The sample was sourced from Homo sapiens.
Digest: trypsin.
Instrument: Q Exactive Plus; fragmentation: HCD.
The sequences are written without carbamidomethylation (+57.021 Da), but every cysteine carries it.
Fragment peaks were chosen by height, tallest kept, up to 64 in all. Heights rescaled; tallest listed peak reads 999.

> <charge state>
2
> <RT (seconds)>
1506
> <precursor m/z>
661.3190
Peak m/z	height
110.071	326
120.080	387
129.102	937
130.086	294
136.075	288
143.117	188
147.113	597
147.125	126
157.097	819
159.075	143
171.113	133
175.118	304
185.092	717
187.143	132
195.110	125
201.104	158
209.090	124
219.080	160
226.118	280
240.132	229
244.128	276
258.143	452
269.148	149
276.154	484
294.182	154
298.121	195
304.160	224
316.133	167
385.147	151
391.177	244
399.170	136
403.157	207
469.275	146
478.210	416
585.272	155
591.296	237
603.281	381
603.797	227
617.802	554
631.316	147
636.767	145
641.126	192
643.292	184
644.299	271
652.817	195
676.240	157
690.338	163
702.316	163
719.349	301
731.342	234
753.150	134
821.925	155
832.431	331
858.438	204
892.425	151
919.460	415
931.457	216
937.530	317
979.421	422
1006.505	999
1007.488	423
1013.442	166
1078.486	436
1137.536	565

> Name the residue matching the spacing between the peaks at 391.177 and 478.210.
Here the gap is 87.033, a match for serine (S) with its residue mass of 87.032.

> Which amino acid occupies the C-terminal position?
It is lysine (K).

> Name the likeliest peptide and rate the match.
SPMSSLQISN[Deamidated]EK 0.99

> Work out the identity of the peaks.
147.113 y1; 276.154 y2; 391.177 y3; 478.210 y4; 591.296 y5; 719.349 y6; 832.431 y7; 919.460 y8; 1006.505 y9; 1137.536 y10; 617.802 y11^2+; 185.092 b2; 316.133 b3; 403.157 b4; 603.281 b6; 731.342 b7; 931.457 b9; 129.102 y1-H2O; 130.086 y1-NH3; 258.143 y2-H2O; 298.121 b3-H2O; 385.147 b4-H2O; 585.272 b6-H2O; 157.097 a2; 652.817 prec-NH3^2+; 219.080 int. MS

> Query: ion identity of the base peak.
The annotation at m/z 1006.505 is y9, which stands for the last 9 residues (SSLQISNEK), charge 1+.

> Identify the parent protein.
Death domain-associated protein 6 (DAXX, Q9UER7), residues 495 to 506.

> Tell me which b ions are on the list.
b2, b3, b4, b6, b7 and b9.

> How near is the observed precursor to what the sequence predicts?
The error is +0.2 ppm, given a calculated m/z of 661.3188.